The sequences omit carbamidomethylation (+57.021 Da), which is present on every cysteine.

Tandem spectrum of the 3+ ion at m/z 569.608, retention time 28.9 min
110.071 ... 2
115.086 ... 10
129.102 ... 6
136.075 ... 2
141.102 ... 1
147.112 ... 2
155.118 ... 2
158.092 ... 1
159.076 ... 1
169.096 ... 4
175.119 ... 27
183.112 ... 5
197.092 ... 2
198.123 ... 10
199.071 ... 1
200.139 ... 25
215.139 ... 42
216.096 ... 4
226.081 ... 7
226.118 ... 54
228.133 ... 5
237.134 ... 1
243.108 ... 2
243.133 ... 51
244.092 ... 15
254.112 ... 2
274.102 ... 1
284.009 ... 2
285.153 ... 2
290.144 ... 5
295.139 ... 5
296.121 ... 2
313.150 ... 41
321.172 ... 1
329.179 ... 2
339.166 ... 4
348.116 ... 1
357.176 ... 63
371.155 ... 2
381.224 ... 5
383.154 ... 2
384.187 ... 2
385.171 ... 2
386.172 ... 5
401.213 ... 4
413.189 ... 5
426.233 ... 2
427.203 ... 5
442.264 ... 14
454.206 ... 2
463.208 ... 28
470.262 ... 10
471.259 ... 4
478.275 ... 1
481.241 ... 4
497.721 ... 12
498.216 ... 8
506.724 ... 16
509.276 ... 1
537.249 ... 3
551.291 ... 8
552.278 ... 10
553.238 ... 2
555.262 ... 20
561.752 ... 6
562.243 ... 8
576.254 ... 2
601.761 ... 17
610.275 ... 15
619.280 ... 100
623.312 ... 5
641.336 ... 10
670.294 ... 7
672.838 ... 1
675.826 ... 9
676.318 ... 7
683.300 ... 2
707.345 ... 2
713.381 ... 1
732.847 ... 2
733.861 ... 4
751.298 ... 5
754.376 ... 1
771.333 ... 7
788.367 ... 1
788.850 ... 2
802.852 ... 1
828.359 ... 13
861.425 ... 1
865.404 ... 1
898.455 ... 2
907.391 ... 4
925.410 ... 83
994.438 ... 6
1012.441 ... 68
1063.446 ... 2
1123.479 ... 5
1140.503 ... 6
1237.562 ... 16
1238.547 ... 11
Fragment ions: 175.12 y1 +R, 290.14 y2 +D, 427.20 y3 +H, 555.26 y4 +Q, 670.29 y5 +D, 771.33 y6 +T, 386.17 y6++, 828.36 y7 +G, 925.41 y8 +P, 463.21 y8++, 1012.44 y9 +S, 506.72 y9++, 1140.50 y10 +Q, 1237.56 y11 +P, 619.28 y11++, 675.83 y12++ +L, 732.85 y13++ +N, 243.13 b2 +IE, 357.18 b3 +N, 470.26 b4 +L, 158.09 y1-NH3, 537.25 y4-H2O, 907.39 y8-H2O, 454.21 y8-H2O++, 994.44 y9-H2O, 497.72 y9-H2O++, 498.22 y9-NH3++, 1123.48 y10-NH3, 561.75 y10-H2O++, 562.24 y10-NH3++, 610.28 y11-H2O++, 788.37 y14-H2O++, 788.85 y14-NH3++, 339.17 b3-H2O, 215.14 a2, 329.18 a3, 442.26 a4, 159.08 int GT, 198.12 int PQ-CO, 200.14 int NL-CO, 216.10 int QS, 226.08 int EN-H2O, 226.12 int PQ, 228.13 int NL, 244.09 int EN, 274.10 int GTD, 295.14 int PQS-H2O, 313.15 int PQS, 371.16 int PGTD, 426.23 int LPQS, 110.07 Imm-H
Plausible peptides:
#1 IENLPQSPGTDQHDR (confidence 0.99)
PTMs: none
Protein match: Band 4.1-like protein 5 (EPB41L5, Q9HCM4)
Organism: Homo sapiens
Precursor neutral mass: 1705.802 Da

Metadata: Biological source: Homo sapiens. Peptide fragmentation: HCD.